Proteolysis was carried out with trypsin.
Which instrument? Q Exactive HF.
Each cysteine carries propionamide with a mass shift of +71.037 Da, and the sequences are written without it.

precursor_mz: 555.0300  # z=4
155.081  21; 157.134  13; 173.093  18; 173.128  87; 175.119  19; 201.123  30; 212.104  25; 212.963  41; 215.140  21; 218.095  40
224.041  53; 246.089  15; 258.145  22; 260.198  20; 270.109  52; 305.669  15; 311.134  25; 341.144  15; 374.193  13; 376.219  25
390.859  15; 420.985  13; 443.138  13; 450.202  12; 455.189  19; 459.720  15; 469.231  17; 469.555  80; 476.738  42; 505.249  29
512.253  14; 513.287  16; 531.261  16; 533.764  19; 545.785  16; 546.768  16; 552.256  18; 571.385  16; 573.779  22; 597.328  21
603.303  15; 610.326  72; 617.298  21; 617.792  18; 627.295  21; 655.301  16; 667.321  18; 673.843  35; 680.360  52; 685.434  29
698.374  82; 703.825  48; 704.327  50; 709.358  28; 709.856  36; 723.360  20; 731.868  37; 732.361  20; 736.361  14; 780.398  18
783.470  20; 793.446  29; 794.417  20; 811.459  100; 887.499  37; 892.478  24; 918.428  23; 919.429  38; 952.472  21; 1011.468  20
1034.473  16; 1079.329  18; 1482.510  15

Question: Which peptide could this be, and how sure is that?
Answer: KPEELTIPGDAGGPCAPHTQK
Reliability: confident, 99%
Lower-ranked matches: none in contention

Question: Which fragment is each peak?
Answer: internal-GGP = 212.104; y2-17 = 258.145; internal-PGD = 270.109; y5^2 = 305.669; internal-PGDA = 341.144; y3 = 376.219; internal-PGDAGG = 455.189; internal-PEEL = 469.231; y14^3 = 469.555; y8^2 = 476.738; y9^2 = 505.249; y4 = 513.287; y10^2 = 533.764; b5 = 597.328; y5 = 610.326; y12-18^2 = 617.792; y13^2 = 655.301; b6-18 = 680.360; b6 = 698.374; y14^2 = 703.825; y14^2 M+1 = 704.327; b7-18 = 793.446; b7 = 811.459; y8 = 952.472

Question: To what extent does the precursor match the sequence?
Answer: From the calculated m/z, 555.0297, an error of +0.6 ppm follows.